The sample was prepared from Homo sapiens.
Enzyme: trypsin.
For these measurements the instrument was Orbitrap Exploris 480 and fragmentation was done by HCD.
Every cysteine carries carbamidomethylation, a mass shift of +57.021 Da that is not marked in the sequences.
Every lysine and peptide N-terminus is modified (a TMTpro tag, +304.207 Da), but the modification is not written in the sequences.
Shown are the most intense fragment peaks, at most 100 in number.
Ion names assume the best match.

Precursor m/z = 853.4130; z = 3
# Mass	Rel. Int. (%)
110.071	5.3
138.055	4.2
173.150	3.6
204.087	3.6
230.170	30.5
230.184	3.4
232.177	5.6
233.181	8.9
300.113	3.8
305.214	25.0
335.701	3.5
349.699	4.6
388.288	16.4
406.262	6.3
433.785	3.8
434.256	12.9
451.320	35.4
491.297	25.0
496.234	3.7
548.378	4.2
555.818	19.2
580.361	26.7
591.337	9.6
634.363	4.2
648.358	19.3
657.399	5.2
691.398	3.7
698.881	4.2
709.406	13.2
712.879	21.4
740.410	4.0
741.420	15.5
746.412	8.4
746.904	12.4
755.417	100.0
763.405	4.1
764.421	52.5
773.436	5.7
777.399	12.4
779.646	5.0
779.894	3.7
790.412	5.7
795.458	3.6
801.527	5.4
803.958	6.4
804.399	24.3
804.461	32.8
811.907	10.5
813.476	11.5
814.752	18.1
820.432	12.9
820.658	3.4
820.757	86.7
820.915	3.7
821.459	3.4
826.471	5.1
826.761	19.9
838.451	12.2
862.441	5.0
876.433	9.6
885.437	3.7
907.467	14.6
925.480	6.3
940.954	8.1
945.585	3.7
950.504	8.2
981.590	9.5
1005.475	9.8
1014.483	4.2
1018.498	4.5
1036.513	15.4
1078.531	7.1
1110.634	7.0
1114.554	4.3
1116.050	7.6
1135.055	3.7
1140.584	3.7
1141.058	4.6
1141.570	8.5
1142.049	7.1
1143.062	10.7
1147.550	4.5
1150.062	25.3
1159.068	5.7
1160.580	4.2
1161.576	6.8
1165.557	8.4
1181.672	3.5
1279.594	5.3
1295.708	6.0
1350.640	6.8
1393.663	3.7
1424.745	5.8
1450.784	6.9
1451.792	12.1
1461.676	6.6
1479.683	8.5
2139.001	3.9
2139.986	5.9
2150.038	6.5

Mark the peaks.
305.214: cleaved tag, 406.262: a1, 433.785: b2++, 434.256: b1, 451.320: y1, 491.297: b3++, 555.818: b4++, 580.361: y2, 591.337: b5++, 648.358: b6++, 691.398: y3-H2O, 709.406: y3, 712.879: b7++, 777.399: b8++, 811.907: b9-H3PO4++, 820.432: y4-H2O, 820.757: prec-H3PO4+++, 838.451: y4, 876.433: b10-H3PO4++, 907.467: y5-H3PO4, 940.954: b11-H3PO4++, 981.590: b3, 1005.475: b12-H3PO4++, 1036.513: y6-H3PO4, 1110.634: b4, 1165.557: y7-H3PO4, 1181.672: b5, 1279.594: y8-H3PO4, 1295.708: b6, 1350.640: y9-H3PO4, 1424.745: b7, 1479.683: y10-H3PO4

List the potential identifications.
1) EKDEANEES[Phospho]EEEK, confident

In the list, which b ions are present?
b1, b2, b3, b4, b5, b6, b7 and b8.

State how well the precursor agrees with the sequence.
theoretical_mz=853.4158; error=-3.2 ppm.

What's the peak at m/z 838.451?
The ion y4 accounts for m/z 838.451: the last 4 residues (EEEK), charge 1+.